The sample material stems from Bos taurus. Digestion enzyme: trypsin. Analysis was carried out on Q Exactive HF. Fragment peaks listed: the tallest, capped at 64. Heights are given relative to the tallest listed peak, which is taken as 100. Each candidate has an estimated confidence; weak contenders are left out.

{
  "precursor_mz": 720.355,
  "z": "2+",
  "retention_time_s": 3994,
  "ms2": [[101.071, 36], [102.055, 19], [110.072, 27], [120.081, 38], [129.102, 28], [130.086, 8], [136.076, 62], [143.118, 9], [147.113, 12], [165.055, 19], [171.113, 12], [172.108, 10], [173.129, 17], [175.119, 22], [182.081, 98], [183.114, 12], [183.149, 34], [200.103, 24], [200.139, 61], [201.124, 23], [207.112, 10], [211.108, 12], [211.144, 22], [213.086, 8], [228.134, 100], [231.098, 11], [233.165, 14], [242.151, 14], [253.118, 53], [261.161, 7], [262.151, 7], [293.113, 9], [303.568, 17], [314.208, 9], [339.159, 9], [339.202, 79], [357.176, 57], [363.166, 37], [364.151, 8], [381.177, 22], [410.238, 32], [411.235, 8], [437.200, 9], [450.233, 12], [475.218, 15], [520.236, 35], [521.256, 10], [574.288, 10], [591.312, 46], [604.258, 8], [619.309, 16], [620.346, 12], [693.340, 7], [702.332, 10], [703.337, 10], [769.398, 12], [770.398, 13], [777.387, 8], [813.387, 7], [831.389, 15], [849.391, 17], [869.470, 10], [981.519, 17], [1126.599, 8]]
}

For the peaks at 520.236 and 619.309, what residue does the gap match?
Observed 99.073, residue mass 99.068, matched to valine (V).

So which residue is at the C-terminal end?
Tyrosine, Y.

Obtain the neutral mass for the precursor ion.
The m/z less the proton mass (1.00728), all multiplied by 2, is 1438.695 Da.

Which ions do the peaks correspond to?
ion	m/z
b2	228.134
y1	182.081
int. PIQ	339.202
imm(Y)	136.076
a2	200.139
b3	357.176
y2	253.118
y5	591.312
y3-18	363.166
imm(Q)	101.071
b4	520.236
int. PI-28	183.149
int. PIQA	410.238
int. QA	200.103
int. VT	201.124
int. PI	211.144
y3	381.177
imm(E)	102.055
b7	849.391
int. VT-28	173.129
b5	619.309
b7-18	831.389
int. IQ	242.151
int. VT-18	183.114
b2-17	211.108
int. TE	231.098
int. QA-28	172.108
y5-17	574.288
int. EY	293.113
y3-17	364.151
int. TE-18	213.086

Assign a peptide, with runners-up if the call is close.
  NLEYVTEPIQAY (99%)

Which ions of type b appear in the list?
b2, b3, b4, b5 and b7.

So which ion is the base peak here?
m/z: 228.134 | Ion: b2 | Description: the first 2 residues (NL), charge 1+

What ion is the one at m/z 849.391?
The ion observed at m/z 849.391 is b7. It represents the first 7 residues (NLEYVTE), charge 1+.

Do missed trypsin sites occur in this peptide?
Missed sites: 0.